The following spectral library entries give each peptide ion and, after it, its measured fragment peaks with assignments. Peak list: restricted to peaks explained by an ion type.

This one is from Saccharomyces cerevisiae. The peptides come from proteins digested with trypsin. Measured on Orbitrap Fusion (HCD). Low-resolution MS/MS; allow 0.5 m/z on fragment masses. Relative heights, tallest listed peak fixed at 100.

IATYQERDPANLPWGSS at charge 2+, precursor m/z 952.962
136.1; 6.2 imm(Y)
157.0; 5.3 a_2
159.1; 4.0 imm(W)
185.1; 14.1 b_2
268.1; 3.9 b_3-H2O
436.2; 8.6 y_4
515.2; 9.5 y_5-H2O
516.3; 3.4 y_5-H2O isotope
533.2; 100.0 y_5
534.2; 26.2 y_5 isotope
559.3; 3.8 b_5-H2O
621.5; 10.5 b_11-H2O++
630.5; 18.4 b_11++
646.3; 13.2 y_6
647.2; 5.6 y_6 isotope
686.8; 11.1 b_12++
844.5; 3.8 b_7-H2O
857.2; 8.1 b_15++
862.5; 4.3 b_7
977.4; 13.8 b_8
978.3; 10.7 b_8 isotope
1026.4; 3.4 y_10-NH3
1145.5; 5.1 b_10
1146.5; 3.0 b_10 isotope
1259.5; 4.9 b_11
1372.6; 5.5 b_12
1373.7; 5.8 b_12 isotope
Confidence in the match: very high, 99%

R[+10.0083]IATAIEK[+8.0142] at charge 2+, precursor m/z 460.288
137.0; 100.0 y_1-H2O
155.1; 44.5 y_1
266.1; 38.6 y_2-H2O
284.2; 21.9 y_2
397.3; 4.5 y_3
451.3; 28.3 p-H2O++
505.3; 6.8 b_5-H2O
523.3; 67.6 b_5
524.3; 22.5 b_5 isotope
618.3; 4.5 b_6-H2O
636.4; 52.6 b_6
637.4; 25.4 b_6 isotope
737.4; 23.8 a_7
765.4; 38.1 b_7
766.4; 16.8 b_7 isotope
Confidence in the match: very high, 99%

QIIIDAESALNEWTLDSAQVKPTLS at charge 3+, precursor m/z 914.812
159.1; 86.8 imm(W)
214.2; 35.3 a_2
219.0; 27.7 y_2
242.1; 64.6 b_2
327.3; 20.7 a_3
355.3; 51.6 b_3
417.2; 91.9 y_4
451.2; 24.2 b_4-NH3
468.3; 18.6 b_4
545.2; 100.0 y_5
546.3; 26.7 y_5 isotope
566.3; 24.9 b_5-NH3
626.4; 25.5 y_6-H2O or a_6
644.4; 31.9 y_6
843.3; 28.4 y_8
844.3; 19.8 y_8 isotope
852.5; 19.3 b_8-H2O
853.4; 28.2 b_8-NH3
870.4; 19.5 b_8
923.5; 32.8 b_9-H2O
930.4; 20.1 y_9
941.4; 22.7 b_9
1045.5; 56.0 y_10
1046.5; 24.7 y_10 isotope
1158.5; 21.1 y_11
Confidence in the match: very high, 98%

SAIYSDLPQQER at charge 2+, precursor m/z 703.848
131.1; 8.4 a_2
136.1; 22.7 imm(Y)
159.0; 14.9 b_2
175.1; 14.5 y_1
254.1; 4.7 b_3-H2O
272.1; 42.4 b_3
304.1; 6.8 y_2
407.2; 4.4 a_4
417.1; 4.2 b_4-H2O
432.2; 5.2 y_3
435.2; 7.0 b_4
560.2; 6.2 y_4
619.2; 4.8 b_6-H2O
637.3; 7.4 b_6
640.3; 9.8 y_5-NH3
657.3; 100.0 y_5
658.3; 26.1 y_5 isotope
695.1; 9.1 p-H2O++
750.3; 3.6 b_7
770.4; 42.1 y_6
771.4; 17.0 y_6 isotope
885.4; 27.3 y_7
886.3; 8.5 y_7 isotope
972.4; 72.1 y_8
973.5; 32.3 y_8 isotope
1135.5; 49.1 y_9
1136.5; 23.2 y_9 isotope
Confidence in the match: very high, 99%

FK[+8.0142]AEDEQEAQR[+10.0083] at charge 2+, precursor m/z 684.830
185.0; 21.8 y_1
284.3; 42.1 b_2
355.0; 89.1 b_3
456.3; 14.4 a_4
484.1; 11.9 b_4
543.4; 19.4 y_9++
599.3; 11.6 b_5
641.3; 13.1 y_5
770.2; 18.0 y_6
885.3; 21.5 y_7
1014.4; 22.9 y_8
1085.4; 100.0 y_9
1086.4; 39.0 y_9 isotope
Confidence in the match: very high, 99%